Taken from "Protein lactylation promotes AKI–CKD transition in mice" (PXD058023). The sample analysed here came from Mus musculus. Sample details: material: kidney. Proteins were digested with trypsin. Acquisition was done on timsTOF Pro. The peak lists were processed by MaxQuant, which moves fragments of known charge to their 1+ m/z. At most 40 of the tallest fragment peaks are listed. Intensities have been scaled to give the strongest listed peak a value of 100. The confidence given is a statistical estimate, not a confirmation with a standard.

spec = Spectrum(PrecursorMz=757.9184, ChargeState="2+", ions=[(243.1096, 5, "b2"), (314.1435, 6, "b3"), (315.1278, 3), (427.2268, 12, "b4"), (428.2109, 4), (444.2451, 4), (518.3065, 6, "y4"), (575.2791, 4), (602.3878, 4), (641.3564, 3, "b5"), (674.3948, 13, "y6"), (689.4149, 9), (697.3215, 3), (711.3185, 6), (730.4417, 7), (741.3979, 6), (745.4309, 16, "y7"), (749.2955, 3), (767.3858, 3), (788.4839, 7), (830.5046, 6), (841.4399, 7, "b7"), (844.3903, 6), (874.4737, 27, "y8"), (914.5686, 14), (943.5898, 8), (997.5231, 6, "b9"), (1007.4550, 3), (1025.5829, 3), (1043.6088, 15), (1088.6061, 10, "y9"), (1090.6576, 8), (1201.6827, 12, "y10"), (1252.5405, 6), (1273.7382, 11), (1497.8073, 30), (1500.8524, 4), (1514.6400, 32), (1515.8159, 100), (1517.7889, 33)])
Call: NQALK[hydroxyisobutyryl]EAGVFVPR
Confidence: 0.90
Modifications: hydroxyisobutyrylation on K5 | Mass error: -2.0 ppm | Explained intensity: 26% | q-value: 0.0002 | Organism: Mus musculus | Residues whose order the peaks leave open: N1-Q2, G8-V9, F10-R13